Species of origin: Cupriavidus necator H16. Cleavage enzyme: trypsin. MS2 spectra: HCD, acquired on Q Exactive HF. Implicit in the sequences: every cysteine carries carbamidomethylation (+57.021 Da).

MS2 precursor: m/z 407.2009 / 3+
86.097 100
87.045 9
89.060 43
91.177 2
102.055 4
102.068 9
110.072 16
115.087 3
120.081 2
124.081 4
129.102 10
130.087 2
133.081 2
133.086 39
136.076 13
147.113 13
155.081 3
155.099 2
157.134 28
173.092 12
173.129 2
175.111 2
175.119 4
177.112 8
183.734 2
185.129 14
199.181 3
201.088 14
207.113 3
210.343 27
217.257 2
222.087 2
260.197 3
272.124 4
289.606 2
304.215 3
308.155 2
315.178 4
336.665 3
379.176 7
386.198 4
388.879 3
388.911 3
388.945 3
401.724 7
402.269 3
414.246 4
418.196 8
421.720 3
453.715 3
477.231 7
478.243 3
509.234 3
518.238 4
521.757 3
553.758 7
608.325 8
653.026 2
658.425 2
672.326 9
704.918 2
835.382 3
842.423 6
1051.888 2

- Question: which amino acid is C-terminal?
  Arginine, i.e. R.

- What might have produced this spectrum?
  {"LAEAYGHVGM(ox)R": "near certain, 99%"}

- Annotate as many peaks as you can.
  imm. L/I (86.097) | imm. E (102.055) | imm. H (110.072) | imm. Y (136.076) | a2 (157.134) | int. AE-CO (173.092) | y1 (175.119) | b2 (185.129) | int. AE (201.088) | int. AEA (272.124) | y5^2+ (308.155) | y3-CH4SO (315.178) | y6^2+ (336.665) | y3 (379.176) | y7-CH4SO^2+ (386.198) | y4-CH4SO (414.246) | y7^2+ (418.196) | y8-CH4SO^2+ (421.720) | y8^2+ (453.715) | y4 (478.243) | y9-H2O^2+ (509.234) | y9^2+ (518.238) | y10-CH4SO^2+ (521.757) | y10^2+ (553.758) | y6-CH4SO (608.325) | y6 (672.326) | y7 (835.382) | y8-CH4SO (842.423)

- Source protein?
  Acetolactate synthase (E6A55_05240, A0AAE6DFF6), residues 523 to 533 (other genes whose proteins hold it: 1).

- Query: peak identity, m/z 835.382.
  That peak, m/z 835.382, is y7: the last 7 residues (YGHVGMR), charge 1+.

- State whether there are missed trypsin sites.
  No, none.